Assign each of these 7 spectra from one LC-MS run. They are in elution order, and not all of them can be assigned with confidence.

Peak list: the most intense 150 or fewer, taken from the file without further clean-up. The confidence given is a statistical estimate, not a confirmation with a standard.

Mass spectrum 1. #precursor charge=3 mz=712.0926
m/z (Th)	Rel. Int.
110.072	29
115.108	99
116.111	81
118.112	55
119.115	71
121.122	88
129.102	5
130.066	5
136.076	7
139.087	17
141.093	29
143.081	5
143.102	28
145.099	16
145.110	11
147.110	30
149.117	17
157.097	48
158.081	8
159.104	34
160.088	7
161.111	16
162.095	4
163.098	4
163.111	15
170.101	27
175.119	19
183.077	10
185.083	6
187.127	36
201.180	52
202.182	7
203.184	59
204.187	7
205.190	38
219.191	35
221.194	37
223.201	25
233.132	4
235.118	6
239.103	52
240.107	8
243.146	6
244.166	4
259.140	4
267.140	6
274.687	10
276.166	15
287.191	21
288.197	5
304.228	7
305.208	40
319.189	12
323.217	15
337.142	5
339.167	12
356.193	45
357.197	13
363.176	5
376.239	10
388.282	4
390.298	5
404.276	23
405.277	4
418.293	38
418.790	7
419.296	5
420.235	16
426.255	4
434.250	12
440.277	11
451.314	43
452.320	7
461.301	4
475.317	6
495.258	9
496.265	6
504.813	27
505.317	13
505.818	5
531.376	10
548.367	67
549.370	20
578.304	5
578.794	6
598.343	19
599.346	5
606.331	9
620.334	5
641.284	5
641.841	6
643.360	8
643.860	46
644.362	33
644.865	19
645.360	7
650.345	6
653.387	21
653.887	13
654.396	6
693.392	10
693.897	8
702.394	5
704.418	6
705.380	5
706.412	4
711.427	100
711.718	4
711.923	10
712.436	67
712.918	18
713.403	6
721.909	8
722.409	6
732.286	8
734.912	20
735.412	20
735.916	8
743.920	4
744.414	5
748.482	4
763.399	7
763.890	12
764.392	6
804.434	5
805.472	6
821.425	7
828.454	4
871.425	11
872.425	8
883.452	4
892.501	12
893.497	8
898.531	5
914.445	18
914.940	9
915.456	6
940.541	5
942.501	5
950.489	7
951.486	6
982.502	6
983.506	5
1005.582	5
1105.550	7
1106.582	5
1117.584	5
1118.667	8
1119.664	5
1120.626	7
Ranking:
1) (+304.21)-VK(+304.21)GDYDVTVPK(+304.21) at M+1 [99%]
Neutral mass: 2133.256 Da (M+1 peak)
Peaks accounted for: reporter = 115.11, reporter = 116.11, reporter = 118.11, reporter = 119.12, reporter = 121.12, imm Y = 136.08, y2^2 = 274.69, intact tag = 305.21, b1 = 404.28, b1 M+1 = 405.28, y1 = 451.31, y1 M+1 = 452.32, b4^2 = 504.81, b4^2 M+1 = 505.32, b4^2 M+2 = 505.82, y2 = 548.37, y2 M+1 = 549.37, b6^2 = 643.86, b6^2 M+1 = 644.36, b6^2 M+2 = 644.87, b7^2 = 693.39, b7^2 M+1 = 693.90, b8-H2O^2 = 734.91, b8-H2O^2 M+1 = 735.41, b8-H2O^2 M+2 = 735.92, b8^2 = 743.92, y4 = 748.48

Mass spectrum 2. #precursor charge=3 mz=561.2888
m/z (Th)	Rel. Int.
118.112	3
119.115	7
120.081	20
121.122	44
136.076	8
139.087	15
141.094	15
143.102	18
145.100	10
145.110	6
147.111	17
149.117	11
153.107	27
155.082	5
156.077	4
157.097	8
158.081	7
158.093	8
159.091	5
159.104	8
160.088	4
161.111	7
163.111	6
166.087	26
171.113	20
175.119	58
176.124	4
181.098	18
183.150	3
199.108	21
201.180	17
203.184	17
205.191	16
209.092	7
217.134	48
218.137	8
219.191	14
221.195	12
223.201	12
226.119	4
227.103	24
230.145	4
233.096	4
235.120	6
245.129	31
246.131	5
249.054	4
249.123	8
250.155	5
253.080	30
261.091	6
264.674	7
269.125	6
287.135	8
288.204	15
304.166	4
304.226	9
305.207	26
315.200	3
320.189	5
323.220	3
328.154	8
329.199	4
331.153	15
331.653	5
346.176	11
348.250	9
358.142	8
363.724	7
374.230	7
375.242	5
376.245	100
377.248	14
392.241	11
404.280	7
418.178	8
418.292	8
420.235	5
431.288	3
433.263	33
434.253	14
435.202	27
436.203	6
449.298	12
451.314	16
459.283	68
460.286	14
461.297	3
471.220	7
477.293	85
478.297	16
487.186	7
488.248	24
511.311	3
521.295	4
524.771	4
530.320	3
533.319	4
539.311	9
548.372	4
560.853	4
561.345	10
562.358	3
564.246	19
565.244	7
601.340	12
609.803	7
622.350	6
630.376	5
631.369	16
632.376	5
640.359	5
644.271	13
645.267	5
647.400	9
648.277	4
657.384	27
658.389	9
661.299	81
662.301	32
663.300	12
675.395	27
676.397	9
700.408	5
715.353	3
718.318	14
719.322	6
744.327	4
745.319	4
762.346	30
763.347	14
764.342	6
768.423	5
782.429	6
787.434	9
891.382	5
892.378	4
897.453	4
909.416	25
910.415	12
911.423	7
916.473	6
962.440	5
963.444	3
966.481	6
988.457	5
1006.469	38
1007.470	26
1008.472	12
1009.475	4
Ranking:
1) (+304.21)-ATPTPFTPEMER at M+1 [99%]
Neutral mass: 1680.845 Da (M+1 peak)
Peaks accounted for: reporter = 118.11, reporter = 119.12, reporter = 121.12, y1-NH3 = 158.09, TP-CO internal = 171.11, y1 = 175.12, y1 M+1 = 176.12, TP-H2O internal = 181.10, TP internal = 199.11, PE-H2O internal = 209.09, PF-CO internal = 217.13, PF-CO internal M+1 = 218.14, PE internal = 227.10, EM-CO internal = 233.10, PF internal = 245.13, PF internal M+1 = 246.13, FT internal = 249.12, EM internal = 261.09, y2-NH3 = 287.14, y5^2 = 331.15, y5^2 M+1 = 331.65, TPF internal = 346.18, PEM internal = 358.14, y3-NH3 = 418.18, y3 = 435.20, y3 M+1 = 436.20, a2 = 449.30, b2 = 477.29, b2 M+1 = 478.30, PEME internal = 487.19, y4 = 564.25, y4 M+1 = 565.24, y5-NH3 = 644.27, a4 = 647.40, b4-H2O = 657.38, b4-H2O M+1 = 658.39, y5 = 661.30, y5 M+1 = 662.30, y5 M+2 = 663.30, b4 = 675.40, b4 M+1 = 676.40, y6-NH3 = 745.32, y6 = 762.35, y6 M+1 = 763.35, y7 = 909.42, y7 M+1 = 910.42, y7 M+2 = 911.42, y8-H2O = 988.46, y8 = 1006.47, y8 M+1 = 1007.47, y8 M+2 = 1008.47, y8 M+3 = 1009.48

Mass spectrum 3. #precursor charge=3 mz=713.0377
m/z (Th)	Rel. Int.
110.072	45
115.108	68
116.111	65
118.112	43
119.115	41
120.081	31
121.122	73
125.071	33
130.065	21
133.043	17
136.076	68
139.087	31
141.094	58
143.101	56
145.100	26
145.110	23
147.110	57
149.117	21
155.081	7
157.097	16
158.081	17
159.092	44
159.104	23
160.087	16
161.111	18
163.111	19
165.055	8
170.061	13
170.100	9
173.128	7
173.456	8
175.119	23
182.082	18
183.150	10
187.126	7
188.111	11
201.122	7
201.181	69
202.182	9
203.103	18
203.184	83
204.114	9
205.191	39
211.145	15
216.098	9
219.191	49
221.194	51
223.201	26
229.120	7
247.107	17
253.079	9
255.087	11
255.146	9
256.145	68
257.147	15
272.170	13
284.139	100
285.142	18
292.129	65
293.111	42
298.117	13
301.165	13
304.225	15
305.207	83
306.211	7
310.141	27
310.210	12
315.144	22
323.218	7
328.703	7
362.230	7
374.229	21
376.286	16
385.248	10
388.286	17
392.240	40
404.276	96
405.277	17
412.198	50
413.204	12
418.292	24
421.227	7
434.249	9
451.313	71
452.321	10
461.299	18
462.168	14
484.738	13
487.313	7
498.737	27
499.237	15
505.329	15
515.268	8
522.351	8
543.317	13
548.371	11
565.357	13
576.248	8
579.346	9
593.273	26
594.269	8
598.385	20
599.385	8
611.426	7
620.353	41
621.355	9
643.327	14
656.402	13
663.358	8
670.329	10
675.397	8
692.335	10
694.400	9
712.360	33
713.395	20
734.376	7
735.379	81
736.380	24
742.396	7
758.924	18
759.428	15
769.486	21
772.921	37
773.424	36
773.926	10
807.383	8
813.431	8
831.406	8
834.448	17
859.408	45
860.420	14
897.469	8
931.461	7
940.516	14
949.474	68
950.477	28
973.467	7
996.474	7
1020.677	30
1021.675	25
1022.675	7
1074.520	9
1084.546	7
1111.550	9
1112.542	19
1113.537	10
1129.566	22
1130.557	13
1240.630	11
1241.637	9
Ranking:
1) (+304.21)-SLDDVDYK(+304.21)PWQY [99%]
Neutral mass: 2136.091 Da
Peaks accounted for: reporter = 115.11, reporter = 116.11, reporter = 118.11, reporter = 119.12, reporter = 121.12, imm Y = 136.08, imm W = 159.09, y1 = 182.08, y2-H2O = 292.13, y2-NH3 = 293.11, y2 = 310.14, b1 = 392.24, PWQ internal = 412.20, PWQ internal M+1 = 413.20, b2-H2O = 487.31, b2 = 505.33, y4-NH3 = 576.25, y4 = 593.27, b3 = 620.35, b3 M+1 = 621.36, y7-H2O^2 = 643.33, b4 = 735.38, b4 M+1 = 736.38, b8^2 = 772.92, b8^2 M+1 = 773.42, b8^2 M+2 = 773.93, b5 = 834.45, b6-H2O = 931.46, b6 = 949.47, b6 M+1 = 950.48, a7 = 1084.55, b7 = 1112.54, b7 M+1 = 1113.54

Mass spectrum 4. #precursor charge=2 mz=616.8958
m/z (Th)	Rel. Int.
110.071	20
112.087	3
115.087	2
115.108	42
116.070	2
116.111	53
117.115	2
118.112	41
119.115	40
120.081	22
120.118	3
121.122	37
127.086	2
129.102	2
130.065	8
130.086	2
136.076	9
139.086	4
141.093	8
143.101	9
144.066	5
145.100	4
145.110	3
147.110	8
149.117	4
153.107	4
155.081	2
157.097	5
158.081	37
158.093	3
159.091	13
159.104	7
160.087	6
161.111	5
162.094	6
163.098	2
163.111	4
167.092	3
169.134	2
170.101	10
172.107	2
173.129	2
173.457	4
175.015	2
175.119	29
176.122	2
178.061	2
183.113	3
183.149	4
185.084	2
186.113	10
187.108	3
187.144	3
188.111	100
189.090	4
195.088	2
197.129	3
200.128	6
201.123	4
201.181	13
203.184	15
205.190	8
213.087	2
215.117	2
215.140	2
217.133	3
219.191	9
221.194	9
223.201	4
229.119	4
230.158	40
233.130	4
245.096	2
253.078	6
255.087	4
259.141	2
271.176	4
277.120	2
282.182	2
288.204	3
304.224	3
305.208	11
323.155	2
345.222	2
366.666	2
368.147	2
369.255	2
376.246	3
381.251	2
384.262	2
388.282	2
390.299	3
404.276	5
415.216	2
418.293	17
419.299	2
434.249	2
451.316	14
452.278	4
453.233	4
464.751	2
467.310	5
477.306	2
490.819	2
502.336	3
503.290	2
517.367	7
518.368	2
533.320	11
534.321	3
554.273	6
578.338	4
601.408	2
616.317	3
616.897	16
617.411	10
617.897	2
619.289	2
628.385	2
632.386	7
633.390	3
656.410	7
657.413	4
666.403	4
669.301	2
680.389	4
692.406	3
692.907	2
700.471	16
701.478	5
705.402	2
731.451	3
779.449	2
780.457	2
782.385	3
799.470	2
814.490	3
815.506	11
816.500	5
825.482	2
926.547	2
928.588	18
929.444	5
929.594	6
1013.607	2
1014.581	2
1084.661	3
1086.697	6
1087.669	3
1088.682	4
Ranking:
1) (+304.21)-LDVVTLLR [99%]
Neutral mass: 1231.777 Da
Peaks accounted for: imm R-NH3 = 112.09, reporter = 115.11, reporter = 116.11, reporter = 117.12, reporter = 118.11, reporter = 119.12, reporter = 120.12, reporter = 121.12, y1-NH3 = 158.09, y1 = 175.12, y1 M+1 = 176.12, y2-NH3 = 271.18, y2 = 288.20, y3-NH3 = 384.26, a1 = 390.30, b1 = 418.29, b1 M+1 = 419.30, y4 = 502.34, b2 = 533.32, b2 M+1 = 534.32, y5 = 601.41, parent^2 = 616.90, b3 = 632.39, b3 M+1 = 633.39, y6 = 700.47, y6 M+1 = 701.48, b4 = 731.45, b5-H2O = 814.49, y7 = 815.51

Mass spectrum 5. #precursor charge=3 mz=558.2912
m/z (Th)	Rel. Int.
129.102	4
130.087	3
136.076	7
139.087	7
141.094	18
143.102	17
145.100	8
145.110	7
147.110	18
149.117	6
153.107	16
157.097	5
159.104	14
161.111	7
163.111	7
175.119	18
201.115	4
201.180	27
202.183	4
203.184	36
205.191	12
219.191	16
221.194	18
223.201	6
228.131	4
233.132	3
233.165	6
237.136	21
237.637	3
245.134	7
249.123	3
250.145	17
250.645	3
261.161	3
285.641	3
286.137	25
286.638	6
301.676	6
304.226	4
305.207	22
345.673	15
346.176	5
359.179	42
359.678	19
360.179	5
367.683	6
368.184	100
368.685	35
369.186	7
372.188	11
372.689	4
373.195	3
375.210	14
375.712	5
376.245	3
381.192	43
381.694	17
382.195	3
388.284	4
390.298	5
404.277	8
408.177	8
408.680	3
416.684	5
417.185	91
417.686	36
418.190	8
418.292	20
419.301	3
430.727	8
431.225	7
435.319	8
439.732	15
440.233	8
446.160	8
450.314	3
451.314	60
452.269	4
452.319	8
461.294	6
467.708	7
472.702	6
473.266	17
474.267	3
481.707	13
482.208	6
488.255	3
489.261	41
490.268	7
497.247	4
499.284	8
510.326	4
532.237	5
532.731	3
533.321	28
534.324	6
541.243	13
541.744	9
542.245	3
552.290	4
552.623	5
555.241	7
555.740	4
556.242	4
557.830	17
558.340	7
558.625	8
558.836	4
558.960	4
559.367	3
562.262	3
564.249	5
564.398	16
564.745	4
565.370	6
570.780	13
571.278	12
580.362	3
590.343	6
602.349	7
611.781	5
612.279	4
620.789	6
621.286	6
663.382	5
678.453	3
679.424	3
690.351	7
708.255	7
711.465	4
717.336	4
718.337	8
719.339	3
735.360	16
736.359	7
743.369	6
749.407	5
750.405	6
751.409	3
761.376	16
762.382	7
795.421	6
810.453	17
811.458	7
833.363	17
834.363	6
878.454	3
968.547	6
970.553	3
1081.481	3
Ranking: unassigned
Neutral mass: 1671.852 Da

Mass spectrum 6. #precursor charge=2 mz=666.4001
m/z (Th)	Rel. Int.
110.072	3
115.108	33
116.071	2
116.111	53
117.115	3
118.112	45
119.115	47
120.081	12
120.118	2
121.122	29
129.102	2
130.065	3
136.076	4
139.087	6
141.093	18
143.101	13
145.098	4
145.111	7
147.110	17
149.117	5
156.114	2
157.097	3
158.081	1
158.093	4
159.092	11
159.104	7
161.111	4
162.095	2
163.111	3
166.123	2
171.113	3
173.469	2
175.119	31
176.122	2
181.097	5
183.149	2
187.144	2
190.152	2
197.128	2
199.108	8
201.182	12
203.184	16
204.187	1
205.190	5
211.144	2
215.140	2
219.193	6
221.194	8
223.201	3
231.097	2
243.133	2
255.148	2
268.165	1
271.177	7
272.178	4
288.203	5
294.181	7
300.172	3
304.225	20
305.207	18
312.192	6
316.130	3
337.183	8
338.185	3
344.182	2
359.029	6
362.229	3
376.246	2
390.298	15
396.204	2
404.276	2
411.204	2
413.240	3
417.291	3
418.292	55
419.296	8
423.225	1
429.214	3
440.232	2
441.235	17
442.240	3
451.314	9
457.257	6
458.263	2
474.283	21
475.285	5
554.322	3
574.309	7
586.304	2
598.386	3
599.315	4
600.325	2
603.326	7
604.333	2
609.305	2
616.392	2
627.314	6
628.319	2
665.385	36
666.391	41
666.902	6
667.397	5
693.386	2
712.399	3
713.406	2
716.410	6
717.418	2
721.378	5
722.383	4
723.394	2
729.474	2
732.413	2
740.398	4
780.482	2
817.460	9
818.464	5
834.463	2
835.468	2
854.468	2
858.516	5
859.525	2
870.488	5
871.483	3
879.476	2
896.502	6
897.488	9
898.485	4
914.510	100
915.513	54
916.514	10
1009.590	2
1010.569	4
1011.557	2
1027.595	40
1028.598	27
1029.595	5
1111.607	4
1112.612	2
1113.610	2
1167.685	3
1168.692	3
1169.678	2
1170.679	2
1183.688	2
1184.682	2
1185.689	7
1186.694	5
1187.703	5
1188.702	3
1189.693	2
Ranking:
1) (+304.21)-LPTIEWLR [99%]
Neutral mass: 1330.786 Da
Peaks accounted for: reporter = 115.11, reporter = 116.11, reporter = 117.12, reporter = 118.11, reporter = 119.12, reporter = 120.12, reporter = 121.12, y1-NH3 = 158.09, imm W = 159.09, PT-CO internal = 171.11, y1 = 175.12, y1 M+1 = 176.12, PT-H2O internal = 181.10, TI-CO internal = 187.14, TI-H2O internal = 197.13, PT internal = 199.11, TI internal = 215.14, IE internal = 243.13, y2-NH3 = 271.18, WL-CO internal = 272.18, y2 = 288.20, PTI-H2O internal = 294.18, WL internal = 300.17, PTI internal = 312.19, EW internal = 316.13, TIE internal = 344.18, a1 = 390.30, IEW-H2O internal = 411.20, b1 = 418.29, b1 M+1 = 419.30, IEW internal = 429.21, PTIE internal = 441.24, PTIE internal M+1 = 442.24, y3-NH3 = 457.26, y3-NH3 M+1 = 458.26, y3 = 474.28, y3 M+1 = 475.29, y4-NH3 = 586.30, b3-H2O = 598.39, y4 = 603.33, y4 M+1 = 604.33, b3 = 616.39, PTIEW internal = 627.31, PTIEW internal M+1 = 628.32, y5 = 716.41, y5 M+1 = 717.42, b4 = 729.47, PTIEWL internal = 740.40, y6 = 817.46, y6 M+1 = 818.46, b5 = 858.52, b5 M+1 = 859.53, y7-H2O = 896.50, y7-NH3 = 897.49, y7-NH3 M+1 = 898.49, y7 = 914.51, y7 M+1 = 915.51, y7 M+2 = 916.51

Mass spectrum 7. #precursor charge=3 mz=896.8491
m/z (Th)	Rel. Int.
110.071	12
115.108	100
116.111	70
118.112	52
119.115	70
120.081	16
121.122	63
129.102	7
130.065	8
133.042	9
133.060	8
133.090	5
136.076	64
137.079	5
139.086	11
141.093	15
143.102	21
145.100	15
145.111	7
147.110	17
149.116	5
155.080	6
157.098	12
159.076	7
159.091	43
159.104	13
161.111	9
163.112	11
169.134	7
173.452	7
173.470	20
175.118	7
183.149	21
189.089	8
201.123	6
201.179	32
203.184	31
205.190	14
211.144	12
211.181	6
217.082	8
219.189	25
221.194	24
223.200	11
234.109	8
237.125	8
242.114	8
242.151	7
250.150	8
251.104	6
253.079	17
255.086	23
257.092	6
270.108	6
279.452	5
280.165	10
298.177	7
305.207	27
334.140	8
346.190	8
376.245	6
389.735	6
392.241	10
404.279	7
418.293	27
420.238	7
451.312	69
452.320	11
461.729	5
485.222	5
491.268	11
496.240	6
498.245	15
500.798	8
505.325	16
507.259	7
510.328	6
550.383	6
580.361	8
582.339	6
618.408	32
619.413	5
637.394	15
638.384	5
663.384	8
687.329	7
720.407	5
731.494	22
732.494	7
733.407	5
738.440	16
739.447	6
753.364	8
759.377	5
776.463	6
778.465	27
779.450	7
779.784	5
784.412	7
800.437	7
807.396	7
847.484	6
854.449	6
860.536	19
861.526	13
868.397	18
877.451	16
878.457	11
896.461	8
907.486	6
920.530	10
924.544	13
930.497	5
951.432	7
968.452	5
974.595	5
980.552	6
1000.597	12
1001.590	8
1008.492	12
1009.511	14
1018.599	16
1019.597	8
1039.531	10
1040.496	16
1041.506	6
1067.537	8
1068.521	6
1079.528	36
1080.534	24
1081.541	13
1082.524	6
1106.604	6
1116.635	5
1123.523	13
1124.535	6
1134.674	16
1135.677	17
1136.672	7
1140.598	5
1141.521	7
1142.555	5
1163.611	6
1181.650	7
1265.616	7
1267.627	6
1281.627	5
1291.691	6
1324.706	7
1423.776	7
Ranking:
1) (+304.21)-SIILEGTYTGTLPISVTWK(+304.21) at M+1 [99%]
Neutral mass: 2687.525 Da (M+1 peak)
Peaks accounted for: reporter = 115.11, reporter = 116.11, reporter = 118.11, reporter = 119.12, reporter = 121.12, imm Y = 136.08, imm Y M+1 = 137.08, imm W = 159.09, b1 = 392.24, y1 = 451.31, y1 M+1 = 452.32, b2 = 505.33, b3 = 618.41, b3 M+1 = 619.41, y2 = 637.39, b4 = 731.49, b4 M+1 = 732.49, y3 = 738.44, y3 M+1 = 739.45, b5 = 860.54, y5 = 924.54, b7-H2O = 1000.60, b7 = 1018.60, b7 M+1 = 1019.60, y7 = 1134.67, y7 M+1 = 1135.68, y7 M+2 = 1136.67, b8 = 1181.65

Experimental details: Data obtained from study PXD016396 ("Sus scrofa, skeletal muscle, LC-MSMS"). Source organism: Sus scrofa domesticus. The sample: run type: fraction series; strain: Duroc x Landrace x Large White crossbred; material: longissimus dorsi skeletal muscle; multiplexed diets: control (1.31% lysine), lysine deficiency (0.83% lysine), lysine rescue, pooled reference; fraction: 12. The digesting enzyme was trypsin. MS instrument: Orbitrap Fusion | fragmentation: HCD.